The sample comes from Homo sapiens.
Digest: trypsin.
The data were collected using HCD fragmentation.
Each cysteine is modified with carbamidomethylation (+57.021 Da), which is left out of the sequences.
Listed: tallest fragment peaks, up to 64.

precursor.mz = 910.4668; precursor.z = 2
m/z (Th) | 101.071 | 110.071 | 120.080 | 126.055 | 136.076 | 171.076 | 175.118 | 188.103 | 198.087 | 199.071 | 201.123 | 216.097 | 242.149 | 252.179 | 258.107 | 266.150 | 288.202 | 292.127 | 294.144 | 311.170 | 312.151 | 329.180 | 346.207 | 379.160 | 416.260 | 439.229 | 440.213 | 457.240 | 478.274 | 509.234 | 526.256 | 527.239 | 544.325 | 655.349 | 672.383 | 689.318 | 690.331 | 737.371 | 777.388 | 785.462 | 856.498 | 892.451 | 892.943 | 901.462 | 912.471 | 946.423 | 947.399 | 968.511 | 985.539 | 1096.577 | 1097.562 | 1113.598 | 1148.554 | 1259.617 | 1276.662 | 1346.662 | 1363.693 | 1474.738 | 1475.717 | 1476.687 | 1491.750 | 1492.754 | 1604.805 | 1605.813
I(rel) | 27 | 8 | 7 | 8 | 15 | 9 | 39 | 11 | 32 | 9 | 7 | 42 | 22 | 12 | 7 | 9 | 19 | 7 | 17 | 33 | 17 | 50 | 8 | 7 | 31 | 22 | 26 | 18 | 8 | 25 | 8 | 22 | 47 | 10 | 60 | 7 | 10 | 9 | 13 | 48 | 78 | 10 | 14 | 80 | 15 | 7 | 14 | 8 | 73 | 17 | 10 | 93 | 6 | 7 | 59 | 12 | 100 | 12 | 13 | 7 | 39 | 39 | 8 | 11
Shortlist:
1) QSLQSYQEALQQQIR, probability 99%
Modified residues: none
Monoisotopic mass: 1818.9224 Da
Mass error: -1.9 ppm
Intensity explained: 80%
Taxon: Homo sapiens
Order taken from the database: Q1-S2
Ions assigned: 175.118: y1 | 288.202: y2 | 416.260: y3 | 672.383: y5 | 785.462: y6 | 856.498: y7 | 985.539: y8 | 1113.598: y9 | 1276.662: y10 | 1363.693: y11 | 1491.750: y12 | 216.097: b2 | 329.180: b3 | 457.240: b4 | 1148.554: b10 | 655.349: y5-NH3 | 968.511: y8-NH3 | 1096.577: y9-NH3 | 1346.662: y11-NH3 | 737.371: y12-H2O++ | 198.087: b2-H2O | 199.071: b2-NH3 | 311.170: b3-H2O | 312.151: b3-NH3 | 439.229: b4-H2O | 440.213: b4-NH3 | 526.256: b5-H2O | 689.318: b6-H2O | 946.423: b8-H2O | 947.399: b8-NH3 | 101.071: a1 | 188.103: a2 | 901.462: parent-H2O++ | 201.123: int SL | 242.149: int LQ | 258.107: int QE | 292.127: int YQ | 379.160: int QSY | 136.076: immonium Y | 1492.754: y12 13C